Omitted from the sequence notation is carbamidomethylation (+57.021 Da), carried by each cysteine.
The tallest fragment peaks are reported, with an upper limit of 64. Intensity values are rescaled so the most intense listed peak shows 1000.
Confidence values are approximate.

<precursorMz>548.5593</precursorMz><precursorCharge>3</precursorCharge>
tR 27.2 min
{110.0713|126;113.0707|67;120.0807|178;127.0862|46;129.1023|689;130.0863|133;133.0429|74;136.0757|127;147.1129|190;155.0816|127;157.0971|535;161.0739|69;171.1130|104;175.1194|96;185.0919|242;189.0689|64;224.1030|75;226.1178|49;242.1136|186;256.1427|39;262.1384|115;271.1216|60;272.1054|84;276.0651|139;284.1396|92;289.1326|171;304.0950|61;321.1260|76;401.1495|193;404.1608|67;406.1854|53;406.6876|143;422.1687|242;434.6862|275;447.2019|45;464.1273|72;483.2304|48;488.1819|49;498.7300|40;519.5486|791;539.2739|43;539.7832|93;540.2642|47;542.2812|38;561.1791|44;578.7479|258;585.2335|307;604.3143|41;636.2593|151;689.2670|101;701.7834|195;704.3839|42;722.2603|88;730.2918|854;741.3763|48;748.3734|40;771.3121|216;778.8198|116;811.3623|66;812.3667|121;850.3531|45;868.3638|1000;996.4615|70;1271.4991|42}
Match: SPGMDCKPWYCDK
How sure: firm
Formula: C70H102N18O22S3
Precursor error: -1.1 ppm
Share of listed intensity explained: 82%
Cleavages seen: 12 of 12
Fragment assignments: internal PG-CO = 127.0862; y1-H2O = 129.1023; y1-NH3 = 130.0863; C(cam) immonium = 133.0429; Y immonium = 136.0757; y1 = 147.1129; internal PG = 155.0816; a2 = 157.0971; internal GM-CO = 161.0739; b2 = 185.0919; internal GM = 189.0689; b3-H2O = 224.1030; b3 = 242.1136; internal PW-CO = 256.1427; y2 = 262.1384; internal DC = 276.0651; internal PW = 284.1396; internal CK = 289.1326; internal GMD = 304.0950; internal PGMD = 401.1495; y3-H2O = 404.1608; y3 = 422.1687; y6^2 = 434.6862; internal PWY = 447.2019; internal GMDC = 464.1273; b5 = 488.1819; y7^2 = 498.7300; y12^3 = 519.5486; internal PGMDC = 561.1791; y8^2 = 578.7479; y4 = 585.2335; y9^2 = 636.2593; y10^2 = 701.7834; internal PWYCD = 722.2603; y11^2 = 730.2918; y5 = 771.3121; y12^2 = 778.8198; y6-H2O = 850.3531; y6 = 868.3638; y7 = 996.4615

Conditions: Recorded for this sample: run type: standard. Fragmentation by HCD. Origin: chemical peptide synthesis.